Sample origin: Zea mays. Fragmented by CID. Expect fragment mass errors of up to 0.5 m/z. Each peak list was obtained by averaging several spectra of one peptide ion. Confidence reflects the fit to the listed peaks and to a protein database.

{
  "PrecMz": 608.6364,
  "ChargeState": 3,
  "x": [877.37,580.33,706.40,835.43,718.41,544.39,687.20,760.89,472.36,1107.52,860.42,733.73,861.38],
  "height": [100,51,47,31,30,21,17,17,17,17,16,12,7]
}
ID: [+229.1629]-ELAYQIC[+57.0215]HEFER, very high
Mods: a TMT 6/10/11-plex tag on the N-terminus and carbamidomethylation on C7
Elemental formula: C78[13C]4H123N20[15N]O24S
Calculated mass: 1822.8875 Da
Backbone bonds with an ion: 8 of 11
Residues the ladder does not order: A3-Y4, Q5-I6, E11-R12
Identified fragments: 580.33 y(4); 877.37 y(6) +C[+57.0215]H; 733.73 y(11)++; 472.36 b(2) +[+229.1629]-EL; 706.40 b(4) +AY; 1107.52 b(7) +QIC[+57.0215]; 687.20 b(9)++ +HE; 760.89 b(10)++ +F; 860.42 y(6)-NH3; 861.38 y(6)-NH3 M+1